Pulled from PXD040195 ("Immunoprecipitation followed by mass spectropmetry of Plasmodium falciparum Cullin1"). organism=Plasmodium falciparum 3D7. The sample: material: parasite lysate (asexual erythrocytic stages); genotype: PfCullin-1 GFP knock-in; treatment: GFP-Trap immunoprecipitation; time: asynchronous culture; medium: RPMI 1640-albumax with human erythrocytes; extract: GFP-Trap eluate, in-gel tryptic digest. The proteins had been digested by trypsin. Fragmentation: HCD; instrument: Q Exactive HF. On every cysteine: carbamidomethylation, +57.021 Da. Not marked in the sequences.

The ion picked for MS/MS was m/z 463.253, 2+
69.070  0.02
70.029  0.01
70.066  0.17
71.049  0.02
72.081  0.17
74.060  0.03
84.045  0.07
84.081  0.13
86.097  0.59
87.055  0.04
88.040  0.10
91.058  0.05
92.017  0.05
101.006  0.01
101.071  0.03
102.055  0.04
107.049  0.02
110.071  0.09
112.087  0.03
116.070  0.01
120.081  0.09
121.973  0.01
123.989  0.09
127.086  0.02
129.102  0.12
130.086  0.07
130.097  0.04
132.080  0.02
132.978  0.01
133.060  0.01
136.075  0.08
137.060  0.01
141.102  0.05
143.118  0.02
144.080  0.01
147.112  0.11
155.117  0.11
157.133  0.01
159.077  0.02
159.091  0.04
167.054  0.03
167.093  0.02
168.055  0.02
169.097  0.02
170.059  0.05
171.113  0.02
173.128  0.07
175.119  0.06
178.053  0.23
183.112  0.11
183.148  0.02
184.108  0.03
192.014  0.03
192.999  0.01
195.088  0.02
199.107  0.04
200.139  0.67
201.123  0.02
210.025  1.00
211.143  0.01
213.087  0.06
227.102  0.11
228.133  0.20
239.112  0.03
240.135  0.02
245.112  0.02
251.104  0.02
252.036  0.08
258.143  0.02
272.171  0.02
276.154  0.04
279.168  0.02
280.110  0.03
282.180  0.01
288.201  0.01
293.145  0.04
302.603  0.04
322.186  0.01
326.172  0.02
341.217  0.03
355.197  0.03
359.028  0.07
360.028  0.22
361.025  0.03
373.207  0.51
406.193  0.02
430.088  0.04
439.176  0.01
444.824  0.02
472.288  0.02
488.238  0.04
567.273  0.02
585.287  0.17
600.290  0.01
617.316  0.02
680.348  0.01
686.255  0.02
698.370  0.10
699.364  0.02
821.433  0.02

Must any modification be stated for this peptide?
None.

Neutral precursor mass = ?
Computed: 924.491 Da. Method: (m/z − 1.00728) × 2.

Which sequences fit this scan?
NILPDPEK, 99%

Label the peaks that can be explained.
200.139 a2 | 86.097 imm. L/I | 373.207 y3 | 228.133 b2 | 70.066 imm. P | 585.287 y5 | 84.081 imm. K-17 | 129.102 y1-18 | 147.112 y1 | 88.040 imm. D | 698.370 y6 | 84.045 imm. E-18 | 130.086 y1-17 | 293.145 y5(2+) | 488.238 y4 | 102.055 imm. E | 276.154 y2 | 87.055 a1 | 341.217 b3 | 355.197 y3-18 | 326.172 internal LPD | 258.143 y2-18 | 567.273 y5-18

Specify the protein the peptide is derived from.
Adenosylhomocysteinase (PFE1050w, P50250), residues 156 to 163.